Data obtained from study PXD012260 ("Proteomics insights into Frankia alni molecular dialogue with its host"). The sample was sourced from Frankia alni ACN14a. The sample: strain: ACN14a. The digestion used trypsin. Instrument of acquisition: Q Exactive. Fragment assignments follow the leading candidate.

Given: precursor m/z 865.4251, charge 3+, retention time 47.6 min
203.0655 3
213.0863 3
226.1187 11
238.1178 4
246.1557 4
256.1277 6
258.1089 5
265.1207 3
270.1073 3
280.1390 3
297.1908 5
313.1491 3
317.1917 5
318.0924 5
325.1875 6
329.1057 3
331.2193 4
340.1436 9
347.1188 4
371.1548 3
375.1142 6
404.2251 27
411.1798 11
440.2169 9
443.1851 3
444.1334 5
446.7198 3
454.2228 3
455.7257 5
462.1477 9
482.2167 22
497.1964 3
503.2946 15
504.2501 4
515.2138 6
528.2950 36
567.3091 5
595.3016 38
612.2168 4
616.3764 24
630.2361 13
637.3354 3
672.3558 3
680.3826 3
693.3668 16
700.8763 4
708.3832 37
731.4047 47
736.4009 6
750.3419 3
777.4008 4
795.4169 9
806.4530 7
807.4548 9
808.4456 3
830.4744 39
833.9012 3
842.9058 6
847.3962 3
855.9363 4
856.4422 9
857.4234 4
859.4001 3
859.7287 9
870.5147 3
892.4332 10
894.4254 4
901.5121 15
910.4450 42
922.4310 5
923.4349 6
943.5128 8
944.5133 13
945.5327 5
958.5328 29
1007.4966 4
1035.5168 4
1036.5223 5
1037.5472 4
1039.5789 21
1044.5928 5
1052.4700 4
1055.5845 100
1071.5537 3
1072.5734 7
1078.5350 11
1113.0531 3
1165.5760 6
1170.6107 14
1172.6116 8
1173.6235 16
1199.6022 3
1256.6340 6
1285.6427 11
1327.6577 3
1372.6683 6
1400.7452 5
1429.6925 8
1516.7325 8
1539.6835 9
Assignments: 246.16: y(2); 317.19: y(3); 404.23: y(4); 503.29: y(5); 616.38: y(6); 731.40: y(7); 830.47: y(8); 901.51: y(9); 958.53: y(10); 1055.58: y(11); 528.30: y(11)(2+); 1170.61: y(12); 1285.64: y(13); 1372.67: y(14); 1429.69: y(15); 1516.73: y(16); 842.91: y(18)(2+); 340.14: b(3); 411.18: b(4); 482.22: b(5); 595.30: b(6); 708.38: b(7); 795.42: b(8); 910.45: b(9); 455.73: b(9)(2+); 1007.50: b(10); 504.25: b(10)(2+); 1078.54: b(11); 1165.58: b(12); 1539.68: b(16); 833.90: y(18)-H2O(2+); 777.40: b(8)-H2O; 892.43: b(9)-H2O; 446.72: b(9)-H2O(2+); 454.22: a(5); 567.31: a(6); 203.07: int(SD); 213.09: int(DP); 226.12: int(PGA); 238.12: int(PAS-H2O); 256.13: int(PAS); 270.11: int(DPG); 280.14: int(AHA); 313.15: int(PASG); 318.09: int(SDD); 325.19: int(PGAV); 347.12: int(SGSD); 371.15: int(SDPA); 375.11: int(GSDD); 440.22: int(PGAVD)
Peptide call: MAHAALISDPASGSDDPGAVDLVSAAR [99%]
Share of listed intensity explained: 71% | Backbone bonds with an ion: 23 of 26 | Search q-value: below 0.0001 | From protein: DNA repair protein RecN (recN, Q0RFC5) | Taxon: Frankia alni | Order taken from the database: M1-H3, A26-R27